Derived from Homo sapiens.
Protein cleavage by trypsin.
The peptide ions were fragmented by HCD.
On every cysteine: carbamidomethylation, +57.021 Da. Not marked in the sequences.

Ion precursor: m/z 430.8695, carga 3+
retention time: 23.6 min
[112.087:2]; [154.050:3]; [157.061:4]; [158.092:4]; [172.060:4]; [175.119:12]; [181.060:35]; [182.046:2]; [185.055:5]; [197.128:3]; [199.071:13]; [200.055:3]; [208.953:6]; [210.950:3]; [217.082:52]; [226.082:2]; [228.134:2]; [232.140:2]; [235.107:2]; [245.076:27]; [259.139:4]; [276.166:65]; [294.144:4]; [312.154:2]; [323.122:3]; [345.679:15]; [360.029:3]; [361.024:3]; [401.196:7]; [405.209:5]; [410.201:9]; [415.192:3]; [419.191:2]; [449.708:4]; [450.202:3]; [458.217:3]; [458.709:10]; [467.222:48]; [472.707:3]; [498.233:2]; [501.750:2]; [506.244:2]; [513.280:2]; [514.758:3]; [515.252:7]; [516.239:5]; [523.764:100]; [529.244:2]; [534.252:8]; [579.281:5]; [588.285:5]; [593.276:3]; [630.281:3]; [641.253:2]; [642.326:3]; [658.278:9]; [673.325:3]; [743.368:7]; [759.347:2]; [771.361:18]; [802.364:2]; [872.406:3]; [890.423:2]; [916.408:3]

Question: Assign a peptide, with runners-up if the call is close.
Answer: DELNEREETR (confidence 0.99)

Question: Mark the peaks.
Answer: 112.087 is Imm-R-NH3; 158.092 is y1-NH3; 175.119 is y1; 217.082 is a2; 228.134 is int(LN); 245.076 is b2; 259.139 is y2-NH3; 276.166 is y2; 345.679 is y5 2+; 401.196 is y6-H2O 2+; 405.209 is y3; 410.201 is y6 2+; 415.192 is int(ERE); 458.217 is y7-H2O 2+; 458.709 is y7-NH3 2+; 467.222 is y7 2+; 513.280 is int(LNER); 514.758 is y8-H2O 2+; 515.252 is y8-NH3 2+; 516.239 is y4-H2O; 523.764 is y8 2+; 534.252 is y4; 579.281 is y9-H2O 2+; 588.285 is y9 2+; 673.325 is y5-NH3; 802.364 is y6-NH3; 916.408 is y7-NH3

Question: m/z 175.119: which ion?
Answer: m/z 175.119, ion y1, the last residue (R), charge 1+.

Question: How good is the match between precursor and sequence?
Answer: The calculated value is m/z 430.8689, and the resulting error is +1.5 ppm.